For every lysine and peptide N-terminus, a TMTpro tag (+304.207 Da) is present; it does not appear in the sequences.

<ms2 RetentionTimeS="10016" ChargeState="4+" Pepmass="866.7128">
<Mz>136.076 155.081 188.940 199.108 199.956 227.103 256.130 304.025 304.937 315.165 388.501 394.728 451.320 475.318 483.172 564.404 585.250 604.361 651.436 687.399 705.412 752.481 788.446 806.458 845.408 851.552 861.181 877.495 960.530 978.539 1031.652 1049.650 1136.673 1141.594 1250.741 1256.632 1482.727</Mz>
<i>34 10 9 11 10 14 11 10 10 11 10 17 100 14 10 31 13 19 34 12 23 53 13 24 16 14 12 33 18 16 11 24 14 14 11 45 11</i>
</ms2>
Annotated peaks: 451.320 (y1 +K) | 564.404 (y2 +I) | 651.436 (y3 +S) | 752.481 (y4 +T) | 851.552 (y5 +V) | 1049.650 (y7 +PT) | 1136.673 (y8 +S) | 1250.741 (y9 +N) | 475.318 (b2 +GL) | 604.361 (b3 +E) | 705.412 (b4 +T) | 806.458 (b5 +T) | 877.495 (b6 +A) | 978.539 (b7 +T) | 1141.594 (b8 +Y) | 1256.632 (b9 +D) | 1482.727 (b11 +PE) | 1031.652 (y7-H2O) | 687.399 (b4-H2O) | 788.446 (b5-H2O) | 960.530 (b7-H2O) | 199.108 (int. PT) | 227.103 (int. PE) | 315.165 (int. LNS) | 585.250 (int. PETQE) | 136.076 (imm(Y))
First choice: GLETTATYDPETQEFILNSPTVTSIK (99%)
Mods: only the fixed ones
Calculated mass: 3462.8267 Da
Mass error: -1.3 ppm
Bond coverage: 17 of 25
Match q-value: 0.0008
Measured neutral mass: 3462.822 Da
Residues whose order the peaks leave open: G1-L2, P10-E11, T12-L17, P20-T21

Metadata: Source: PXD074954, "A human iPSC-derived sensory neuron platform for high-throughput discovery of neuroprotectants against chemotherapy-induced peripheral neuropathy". The biological material was derived from Homo sapiens. Recorded for this sample: run type: fraction series; extract: Fe-NTA phosphopeptide enrichment; fraction: 1. Enzyme: trypsin. These are HCD spectra acquired on Orbitrap Ascend.